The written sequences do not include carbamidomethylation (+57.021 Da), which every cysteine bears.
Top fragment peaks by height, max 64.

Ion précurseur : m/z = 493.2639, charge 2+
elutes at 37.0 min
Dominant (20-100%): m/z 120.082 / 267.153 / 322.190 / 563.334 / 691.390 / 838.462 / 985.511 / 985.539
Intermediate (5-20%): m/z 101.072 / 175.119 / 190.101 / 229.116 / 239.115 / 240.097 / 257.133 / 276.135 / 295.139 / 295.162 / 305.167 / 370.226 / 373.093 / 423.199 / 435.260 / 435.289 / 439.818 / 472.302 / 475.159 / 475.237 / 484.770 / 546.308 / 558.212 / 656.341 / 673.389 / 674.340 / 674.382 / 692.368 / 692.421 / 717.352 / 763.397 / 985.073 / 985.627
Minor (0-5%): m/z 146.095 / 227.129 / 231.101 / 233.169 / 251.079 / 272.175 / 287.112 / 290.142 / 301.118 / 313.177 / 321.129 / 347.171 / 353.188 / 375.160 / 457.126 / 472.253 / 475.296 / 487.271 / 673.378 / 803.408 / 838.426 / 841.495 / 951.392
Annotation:
y(5)	691.390
immonium F	120.082
y(4)	563.334
a(2)	267.153
y(6)	838.462
y(2)	322.190
immonium Q	101.072
y(1)	175.119
b(2)	295.139
int. FQ	276.135
b(3)	423.199
y(4)-NH3	546.308
Sequence: FFQQIFR
Probability correct: 95%
Could also be: none
Mods: none
Theoretical neutral mass: 984.5181 Da
Mass error: -5.0 ppm
Share of listed intensity explained: 46%
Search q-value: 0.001
Species: Mus musculus
Observed mass: 984.513 Da

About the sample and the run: The sample was prepared from Mus musculus. Recorded for this sample: material: urine. Enzyme used for proteolysis: trypsin. The instrument in this experiment was TripleTOF 5600.